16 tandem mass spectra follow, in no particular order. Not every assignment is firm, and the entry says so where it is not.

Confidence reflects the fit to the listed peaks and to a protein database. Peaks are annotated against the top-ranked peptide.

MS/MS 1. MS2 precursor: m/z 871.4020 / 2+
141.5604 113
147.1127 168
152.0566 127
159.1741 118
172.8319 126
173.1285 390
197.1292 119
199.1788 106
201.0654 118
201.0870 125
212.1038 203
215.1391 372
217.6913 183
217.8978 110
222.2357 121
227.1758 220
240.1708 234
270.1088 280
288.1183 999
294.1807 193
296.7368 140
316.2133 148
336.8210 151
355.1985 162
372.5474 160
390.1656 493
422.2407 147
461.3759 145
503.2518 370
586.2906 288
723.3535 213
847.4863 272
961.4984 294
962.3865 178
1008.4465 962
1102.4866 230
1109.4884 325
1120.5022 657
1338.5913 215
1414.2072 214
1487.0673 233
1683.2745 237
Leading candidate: not identified

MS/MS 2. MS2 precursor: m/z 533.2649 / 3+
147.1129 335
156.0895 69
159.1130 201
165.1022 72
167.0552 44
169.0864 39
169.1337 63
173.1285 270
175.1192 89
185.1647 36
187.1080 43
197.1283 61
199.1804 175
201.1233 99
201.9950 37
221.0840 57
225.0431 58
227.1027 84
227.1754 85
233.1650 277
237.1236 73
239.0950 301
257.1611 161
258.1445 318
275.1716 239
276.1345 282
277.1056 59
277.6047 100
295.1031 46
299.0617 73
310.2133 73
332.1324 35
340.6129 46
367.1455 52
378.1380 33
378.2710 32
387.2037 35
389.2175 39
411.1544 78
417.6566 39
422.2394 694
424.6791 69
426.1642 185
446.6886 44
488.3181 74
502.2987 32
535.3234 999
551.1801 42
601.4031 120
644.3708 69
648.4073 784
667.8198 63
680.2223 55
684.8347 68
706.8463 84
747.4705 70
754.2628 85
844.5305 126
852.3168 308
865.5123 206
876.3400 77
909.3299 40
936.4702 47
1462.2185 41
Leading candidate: no confident match

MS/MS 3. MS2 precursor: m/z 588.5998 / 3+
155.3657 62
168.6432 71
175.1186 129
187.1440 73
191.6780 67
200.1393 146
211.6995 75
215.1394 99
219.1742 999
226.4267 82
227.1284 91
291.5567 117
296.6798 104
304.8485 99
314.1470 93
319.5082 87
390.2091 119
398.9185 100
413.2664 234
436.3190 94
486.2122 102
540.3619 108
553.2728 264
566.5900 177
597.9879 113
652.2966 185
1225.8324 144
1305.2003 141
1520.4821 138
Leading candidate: no reliable match

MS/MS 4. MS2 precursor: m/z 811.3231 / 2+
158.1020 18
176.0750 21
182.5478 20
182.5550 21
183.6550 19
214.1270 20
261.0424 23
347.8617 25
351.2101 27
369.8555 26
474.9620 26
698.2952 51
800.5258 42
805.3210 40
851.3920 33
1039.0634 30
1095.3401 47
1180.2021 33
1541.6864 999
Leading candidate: not identified

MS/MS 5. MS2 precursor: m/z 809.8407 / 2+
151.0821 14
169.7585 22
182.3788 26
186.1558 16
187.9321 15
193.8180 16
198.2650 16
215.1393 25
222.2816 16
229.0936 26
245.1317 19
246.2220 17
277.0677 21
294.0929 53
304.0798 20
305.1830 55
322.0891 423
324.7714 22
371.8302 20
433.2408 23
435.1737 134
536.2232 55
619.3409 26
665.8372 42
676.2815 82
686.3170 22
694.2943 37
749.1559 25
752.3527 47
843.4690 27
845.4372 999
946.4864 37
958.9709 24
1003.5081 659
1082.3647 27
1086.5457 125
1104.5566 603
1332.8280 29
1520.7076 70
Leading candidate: unidentified

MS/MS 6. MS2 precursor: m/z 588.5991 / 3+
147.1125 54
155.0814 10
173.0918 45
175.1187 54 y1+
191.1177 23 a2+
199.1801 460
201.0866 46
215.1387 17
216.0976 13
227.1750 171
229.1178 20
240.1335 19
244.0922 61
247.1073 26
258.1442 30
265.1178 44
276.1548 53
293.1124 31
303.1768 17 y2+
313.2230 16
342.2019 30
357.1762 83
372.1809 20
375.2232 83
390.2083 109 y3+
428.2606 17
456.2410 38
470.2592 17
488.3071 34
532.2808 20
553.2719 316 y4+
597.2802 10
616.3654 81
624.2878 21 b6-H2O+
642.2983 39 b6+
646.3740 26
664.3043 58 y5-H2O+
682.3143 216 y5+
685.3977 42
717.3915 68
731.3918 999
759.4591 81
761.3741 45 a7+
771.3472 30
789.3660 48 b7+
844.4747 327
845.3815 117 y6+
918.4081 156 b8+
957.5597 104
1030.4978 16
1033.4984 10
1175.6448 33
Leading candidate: FAQHGTFEYEYSQR as its M+1 isotope - very likely

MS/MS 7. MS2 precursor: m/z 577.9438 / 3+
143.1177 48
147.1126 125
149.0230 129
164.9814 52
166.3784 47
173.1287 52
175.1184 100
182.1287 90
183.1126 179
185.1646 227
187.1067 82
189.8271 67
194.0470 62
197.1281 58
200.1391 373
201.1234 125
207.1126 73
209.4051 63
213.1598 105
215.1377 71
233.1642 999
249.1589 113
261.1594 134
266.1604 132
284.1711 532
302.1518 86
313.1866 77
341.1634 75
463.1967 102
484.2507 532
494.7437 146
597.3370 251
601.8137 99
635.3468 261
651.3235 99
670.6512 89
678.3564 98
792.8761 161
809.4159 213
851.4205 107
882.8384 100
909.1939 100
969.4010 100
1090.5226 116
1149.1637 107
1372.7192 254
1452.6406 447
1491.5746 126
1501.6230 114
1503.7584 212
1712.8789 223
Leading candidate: no confident match

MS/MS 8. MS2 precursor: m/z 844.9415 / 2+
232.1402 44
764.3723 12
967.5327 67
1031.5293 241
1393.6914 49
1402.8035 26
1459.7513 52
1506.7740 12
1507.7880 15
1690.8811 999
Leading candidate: unidentified

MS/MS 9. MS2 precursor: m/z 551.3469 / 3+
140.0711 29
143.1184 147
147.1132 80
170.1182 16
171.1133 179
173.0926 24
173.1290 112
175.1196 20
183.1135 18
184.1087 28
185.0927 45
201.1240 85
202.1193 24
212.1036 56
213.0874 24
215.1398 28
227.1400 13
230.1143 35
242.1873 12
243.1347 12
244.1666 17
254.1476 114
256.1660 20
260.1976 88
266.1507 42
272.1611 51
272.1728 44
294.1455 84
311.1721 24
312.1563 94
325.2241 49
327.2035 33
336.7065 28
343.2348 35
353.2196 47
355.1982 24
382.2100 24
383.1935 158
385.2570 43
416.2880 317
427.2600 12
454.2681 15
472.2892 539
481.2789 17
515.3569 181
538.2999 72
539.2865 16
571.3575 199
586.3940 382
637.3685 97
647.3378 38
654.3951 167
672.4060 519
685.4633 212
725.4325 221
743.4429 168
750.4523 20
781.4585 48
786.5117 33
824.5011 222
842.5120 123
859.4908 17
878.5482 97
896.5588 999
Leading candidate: no reliable match

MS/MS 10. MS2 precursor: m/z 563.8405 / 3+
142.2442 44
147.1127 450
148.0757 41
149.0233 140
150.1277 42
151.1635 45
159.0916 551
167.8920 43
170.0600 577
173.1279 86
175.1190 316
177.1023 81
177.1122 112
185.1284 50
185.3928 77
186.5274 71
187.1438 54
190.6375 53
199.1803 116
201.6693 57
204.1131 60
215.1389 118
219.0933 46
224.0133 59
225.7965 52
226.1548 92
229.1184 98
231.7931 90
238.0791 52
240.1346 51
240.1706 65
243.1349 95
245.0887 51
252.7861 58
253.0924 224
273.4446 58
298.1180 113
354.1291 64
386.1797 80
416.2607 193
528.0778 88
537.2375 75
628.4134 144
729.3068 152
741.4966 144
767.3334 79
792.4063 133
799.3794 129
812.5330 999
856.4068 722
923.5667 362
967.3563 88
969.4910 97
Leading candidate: no confident match

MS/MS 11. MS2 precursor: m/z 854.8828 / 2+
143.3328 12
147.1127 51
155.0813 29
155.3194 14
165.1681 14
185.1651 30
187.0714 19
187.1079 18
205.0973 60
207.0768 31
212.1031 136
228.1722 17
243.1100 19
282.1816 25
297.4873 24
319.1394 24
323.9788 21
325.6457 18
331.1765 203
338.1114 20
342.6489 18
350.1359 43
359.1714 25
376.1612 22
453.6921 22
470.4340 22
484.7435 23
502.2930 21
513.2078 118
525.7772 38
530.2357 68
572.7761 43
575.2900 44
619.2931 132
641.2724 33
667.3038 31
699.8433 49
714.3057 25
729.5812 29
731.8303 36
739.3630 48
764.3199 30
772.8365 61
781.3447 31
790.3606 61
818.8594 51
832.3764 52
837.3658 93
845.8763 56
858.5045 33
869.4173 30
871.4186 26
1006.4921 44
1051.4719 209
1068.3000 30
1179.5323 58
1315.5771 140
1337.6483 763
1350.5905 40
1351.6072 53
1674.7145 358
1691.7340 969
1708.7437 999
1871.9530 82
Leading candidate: no peptide assigned

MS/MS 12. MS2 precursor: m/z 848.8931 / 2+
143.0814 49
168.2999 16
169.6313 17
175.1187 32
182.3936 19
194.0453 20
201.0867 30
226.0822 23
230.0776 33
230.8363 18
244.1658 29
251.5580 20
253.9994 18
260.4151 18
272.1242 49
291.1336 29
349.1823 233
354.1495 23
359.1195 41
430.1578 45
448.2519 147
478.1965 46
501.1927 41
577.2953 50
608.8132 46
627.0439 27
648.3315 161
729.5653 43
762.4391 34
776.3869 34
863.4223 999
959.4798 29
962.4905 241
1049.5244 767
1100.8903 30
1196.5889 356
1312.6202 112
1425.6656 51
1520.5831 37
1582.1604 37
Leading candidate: unassigned

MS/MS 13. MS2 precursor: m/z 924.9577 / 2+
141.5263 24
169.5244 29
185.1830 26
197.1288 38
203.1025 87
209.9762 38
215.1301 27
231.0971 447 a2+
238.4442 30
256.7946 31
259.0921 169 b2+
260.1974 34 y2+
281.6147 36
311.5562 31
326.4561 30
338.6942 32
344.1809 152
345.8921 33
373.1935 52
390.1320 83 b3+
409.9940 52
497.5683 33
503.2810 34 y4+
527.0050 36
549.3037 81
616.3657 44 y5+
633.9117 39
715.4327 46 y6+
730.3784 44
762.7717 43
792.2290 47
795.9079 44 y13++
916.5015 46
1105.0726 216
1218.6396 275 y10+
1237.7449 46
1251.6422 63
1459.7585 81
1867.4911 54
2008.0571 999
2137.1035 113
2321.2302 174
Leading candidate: EEMLQM(+15.99)QDIVLNEIK - near certain

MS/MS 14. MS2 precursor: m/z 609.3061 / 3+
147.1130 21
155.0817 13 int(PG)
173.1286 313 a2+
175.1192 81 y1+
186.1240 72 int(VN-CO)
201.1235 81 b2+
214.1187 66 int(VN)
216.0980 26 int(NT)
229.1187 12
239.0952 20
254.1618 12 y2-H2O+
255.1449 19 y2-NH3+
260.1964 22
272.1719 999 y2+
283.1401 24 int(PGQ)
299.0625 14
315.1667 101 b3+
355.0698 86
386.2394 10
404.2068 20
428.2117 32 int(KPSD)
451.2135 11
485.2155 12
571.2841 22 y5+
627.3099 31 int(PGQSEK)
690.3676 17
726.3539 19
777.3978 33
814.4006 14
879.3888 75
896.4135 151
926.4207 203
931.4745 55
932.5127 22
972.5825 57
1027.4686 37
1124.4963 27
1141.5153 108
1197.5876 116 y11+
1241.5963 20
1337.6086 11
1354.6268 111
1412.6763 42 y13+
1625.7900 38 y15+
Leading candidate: TVNVNTPGQSEKPSDPR - very likely

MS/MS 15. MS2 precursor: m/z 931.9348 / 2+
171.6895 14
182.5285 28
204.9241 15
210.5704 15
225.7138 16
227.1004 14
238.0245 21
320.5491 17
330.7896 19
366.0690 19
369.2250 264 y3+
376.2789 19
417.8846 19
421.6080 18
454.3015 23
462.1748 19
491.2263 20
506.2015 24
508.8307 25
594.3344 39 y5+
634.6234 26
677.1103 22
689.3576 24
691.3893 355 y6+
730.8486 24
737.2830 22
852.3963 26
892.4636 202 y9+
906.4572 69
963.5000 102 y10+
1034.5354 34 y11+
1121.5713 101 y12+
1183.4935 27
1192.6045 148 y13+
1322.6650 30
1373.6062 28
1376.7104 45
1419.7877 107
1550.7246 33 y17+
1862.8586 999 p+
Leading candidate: GPGTGGDEASAAGGSPPQPPR - very likely

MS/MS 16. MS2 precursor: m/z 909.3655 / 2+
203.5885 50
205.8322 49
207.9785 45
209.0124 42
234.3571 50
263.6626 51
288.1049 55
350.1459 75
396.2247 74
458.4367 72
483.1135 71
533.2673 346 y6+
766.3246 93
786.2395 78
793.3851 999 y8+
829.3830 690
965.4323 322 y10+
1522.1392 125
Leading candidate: MGGGGTM(+15.99)NMGDPYGSGGQK - long shot or MGGGGTMNM(+15.99)GDPYGSGGQK - long shot or M(+15.99)GGGGTMNMGDPYGSGGQK - long shot

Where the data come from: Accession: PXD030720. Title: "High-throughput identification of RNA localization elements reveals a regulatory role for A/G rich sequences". The sample was sourced from Mus musculus. The digesting enzyme was trypsin. Spectra from Q Exactive HF. Fragments with a clear isotope pattern were recalculated as singly charged ions.